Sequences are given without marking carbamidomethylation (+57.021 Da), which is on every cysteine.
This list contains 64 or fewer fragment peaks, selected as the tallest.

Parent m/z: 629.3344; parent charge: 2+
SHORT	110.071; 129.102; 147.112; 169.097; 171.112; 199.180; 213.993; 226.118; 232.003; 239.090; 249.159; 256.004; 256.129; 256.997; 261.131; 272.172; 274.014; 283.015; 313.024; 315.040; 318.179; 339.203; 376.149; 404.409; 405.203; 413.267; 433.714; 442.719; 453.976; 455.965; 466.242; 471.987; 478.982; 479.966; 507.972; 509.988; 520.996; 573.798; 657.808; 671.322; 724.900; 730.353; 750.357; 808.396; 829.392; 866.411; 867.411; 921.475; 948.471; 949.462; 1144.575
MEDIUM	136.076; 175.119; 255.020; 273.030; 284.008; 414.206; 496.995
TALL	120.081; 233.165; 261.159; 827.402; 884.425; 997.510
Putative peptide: IFIGPTYYQR
P(correct): 0.99
Molecular formula: C61H88N14O15
Error: -0.9 ppm
Explained intensity: 68%
Bond coverage: 7 of 9
Ions assigned:
120.081: immonium F
136.076: immonium Y
171.112: int(IG)
175.119: y1
233.165: a2
256.129: int(GPT)
261.159: b2
318.179: int(FIG)
405.203: y6-H2O^2+
414.206: y6^2+
433.714: y7-H2O^2+
442.719: y7^2+
466.242: y3
730.353: y5
827.402: y6
866.411: y7-H2O
884.425: y7
997.510: y8
1144.575: y9

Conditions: The material is from Homo sapiens. Fragmentation technique: HCD.